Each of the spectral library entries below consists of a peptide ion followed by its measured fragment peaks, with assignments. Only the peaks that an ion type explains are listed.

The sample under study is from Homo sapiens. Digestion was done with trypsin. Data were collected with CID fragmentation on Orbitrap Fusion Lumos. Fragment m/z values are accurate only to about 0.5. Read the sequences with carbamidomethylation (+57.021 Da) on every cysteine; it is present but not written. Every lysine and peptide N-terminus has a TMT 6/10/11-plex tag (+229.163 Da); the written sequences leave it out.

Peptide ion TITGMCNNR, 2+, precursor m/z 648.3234
331.18	154	b1
444.34	133	b2
545.37	108	b3
639.60	999	p-H2O²⁺
733.47	185	b5
751.25	133	y6
852.35	229	y7
893.36	95	b6
965.42	178	y8
P(correct): 99%

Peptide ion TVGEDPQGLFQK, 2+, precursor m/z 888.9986
331.23	35	b1
376.28	49	y1
430.28	30	b2
504.28	37	y2
588.25	22	a4
616.27	74	b4
651.38	80	y3
713.32	31	b5-H2O
731.42	958	b5
764.46	22	y4
821.68	88	y5
880.20	122	p-H2O²⁺
956.52	31	b7
1046.81	999	y7
1126.48	39	b9
1161.69	58	y8
1347.72	64	y10
1401.70	36	b11
1446.76	43	y11
P(correct): 99%